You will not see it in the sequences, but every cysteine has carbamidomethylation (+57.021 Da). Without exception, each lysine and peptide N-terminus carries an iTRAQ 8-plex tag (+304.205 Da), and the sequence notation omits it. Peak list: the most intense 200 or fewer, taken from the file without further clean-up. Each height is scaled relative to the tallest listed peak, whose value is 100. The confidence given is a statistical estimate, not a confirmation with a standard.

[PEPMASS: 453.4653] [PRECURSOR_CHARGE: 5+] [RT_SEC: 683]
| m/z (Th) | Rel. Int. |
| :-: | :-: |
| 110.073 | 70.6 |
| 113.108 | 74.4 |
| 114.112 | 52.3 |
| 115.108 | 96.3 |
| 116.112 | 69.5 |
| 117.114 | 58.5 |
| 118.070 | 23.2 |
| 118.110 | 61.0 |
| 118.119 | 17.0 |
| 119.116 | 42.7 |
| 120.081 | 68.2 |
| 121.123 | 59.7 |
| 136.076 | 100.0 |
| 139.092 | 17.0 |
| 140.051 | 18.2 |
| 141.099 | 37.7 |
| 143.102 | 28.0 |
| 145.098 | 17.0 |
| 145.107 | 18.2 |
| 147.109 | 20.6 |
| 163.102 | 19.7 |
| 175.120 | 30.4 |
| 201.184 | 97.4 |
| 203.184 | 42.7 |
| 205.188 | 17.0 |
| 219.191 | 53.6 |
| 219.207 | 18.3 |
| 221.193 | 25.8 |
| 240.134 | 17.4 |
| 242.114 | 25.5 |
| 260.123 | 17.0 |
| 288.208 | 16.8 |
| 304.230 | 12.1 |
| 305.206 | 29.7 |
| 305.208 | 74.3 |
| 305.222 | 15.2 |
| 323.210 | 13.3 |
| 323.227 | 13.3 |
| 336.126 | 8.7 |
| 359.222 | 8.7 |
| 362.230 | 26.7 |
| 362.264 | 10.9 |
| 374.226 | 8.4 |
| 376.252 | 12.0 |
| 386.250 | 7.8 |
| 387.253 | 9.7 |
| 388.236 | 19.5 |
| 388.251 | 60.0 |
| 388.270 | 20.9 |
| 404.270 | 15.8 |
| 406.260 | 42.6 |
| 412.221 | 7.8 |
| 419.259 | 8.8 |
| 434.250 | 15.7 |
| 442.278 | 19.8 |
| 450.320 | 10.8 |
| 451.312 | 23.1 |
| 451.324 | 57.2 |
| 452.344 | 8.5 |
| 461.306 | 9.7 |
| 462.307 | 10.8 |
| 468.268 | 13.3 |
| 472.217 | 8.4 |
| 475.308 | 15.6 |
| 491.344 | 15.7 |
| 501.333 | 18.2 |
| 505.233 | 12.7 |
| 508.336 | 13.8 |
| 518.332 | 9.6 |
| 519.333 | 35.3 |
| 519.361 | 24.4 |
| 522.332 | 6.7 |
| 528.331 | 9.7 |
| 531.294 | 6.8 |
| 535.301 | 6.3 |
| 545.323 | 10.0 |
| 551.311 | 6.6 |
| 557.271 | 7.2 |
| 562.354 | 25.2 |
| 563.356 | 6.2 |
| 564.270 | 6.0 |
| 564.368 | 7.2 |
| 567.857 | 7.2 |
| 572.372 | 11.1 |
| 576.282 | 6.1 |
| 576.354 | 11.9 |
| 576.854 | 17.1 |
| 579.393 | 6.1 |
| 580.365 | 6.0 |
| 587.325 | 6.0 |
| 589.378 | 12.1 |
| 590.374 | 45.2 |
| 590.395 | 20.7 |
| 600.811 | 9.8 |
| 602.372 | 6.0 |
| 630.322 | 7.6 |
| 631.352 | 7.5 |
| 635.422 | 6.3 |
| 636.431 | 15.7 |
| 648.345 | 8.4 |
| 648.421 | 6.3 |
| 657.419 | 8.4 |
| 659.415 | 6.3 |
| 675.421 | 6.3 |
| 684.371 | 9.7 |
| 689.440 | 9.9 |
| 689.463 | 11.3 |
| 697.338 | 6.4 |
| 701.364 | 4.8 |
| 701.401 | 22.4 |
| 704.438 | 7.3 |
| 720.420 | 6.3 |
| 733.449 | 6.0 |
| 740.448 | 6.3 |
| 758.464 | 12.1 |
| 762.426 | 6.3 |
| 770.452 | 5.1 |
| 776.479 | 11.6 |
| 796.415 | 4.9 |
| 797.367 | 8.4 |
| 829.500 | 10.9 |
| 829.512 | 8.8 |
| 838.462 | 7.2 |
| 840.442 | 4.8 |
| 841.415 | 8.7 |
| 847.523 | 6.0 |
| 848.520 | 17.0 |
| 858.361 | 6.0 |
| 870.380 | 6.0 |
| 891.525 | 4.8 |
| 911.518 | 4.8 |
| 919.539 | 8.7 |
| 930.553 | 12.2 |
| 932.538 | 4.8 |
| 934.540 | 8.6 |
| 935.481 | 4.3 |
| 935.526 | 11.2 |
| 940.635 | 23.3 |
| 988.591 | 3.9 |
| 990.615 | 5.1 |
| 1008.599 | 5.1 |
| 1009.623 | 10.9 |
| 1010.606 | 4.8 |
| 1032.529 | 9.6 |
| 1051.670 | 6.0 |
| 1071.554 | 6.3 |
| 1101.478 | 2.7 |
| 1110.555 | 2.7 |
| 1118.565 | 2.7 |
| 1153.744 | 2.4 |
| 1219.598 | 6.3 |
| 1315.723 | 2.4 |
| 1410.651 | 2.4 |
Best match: TLAVSATYPDGKK
Confidence in the match: 98%
Molecular formula: C81[13C]21H171N24[15N]3O29
Monoisotopic mass: 2262.3352 Da
Mass error: -19.9 ppm
Cleavages seen: 9 of 12
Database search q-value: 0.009
Order not fixed by the main ion series: L2-A3, T7-Y8, G11-K12
Annotated peaks:
m/z 113.108: reporter
m/z 114.112: reporter
m/z 115.108: reporter
m/z 116.112: reporter
m/z 117.114: reporter
m/z 118.110: reporter
m/z 118.119: reporter
m/z 119.116: reporter
m/z 136.076: imm Y
m/z 242.114: internal SAT-H2O
m/z 260.123: internal SAT
m/z 305.208: whole tag
m/z 406.260: b1+
m/z 451.324: y1+
m/z 462.307: y3-NH3++
m/z 491.344: a2+
m/z 501.333: b2-H2O+
m/z 519.333: y4-H2O++
m/z 528.331: y4++
m/z 567.857: y5-H2O++
m/z 572.372: b3-H2O+
m/z 576.854: y5++
m/z 590.374: b3+
m/z 689.440: b4+
m/z 758.464: b5-H2O+
m/z 776.479: b5+
m/z 829.512: b6-H2O+
m/z 847.523: b6+
m/z 930.553: b7-H2O+
m/z 940.635: y3+

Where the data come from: The specimen is from Arachis hypogaea. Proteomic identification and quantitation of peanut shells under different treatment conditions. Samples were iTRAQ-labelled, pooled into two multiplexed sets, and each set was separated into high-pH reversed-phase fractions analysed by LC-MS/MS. Recorded for this sample: run type: fraction series; material: shell; extract: high-pH reversed-phase peptide fraction; itraq channels: mixed treatment conditions. The sample was digested using trypsin. The mass spectrometer used for acquisition was TripleTOF 5600.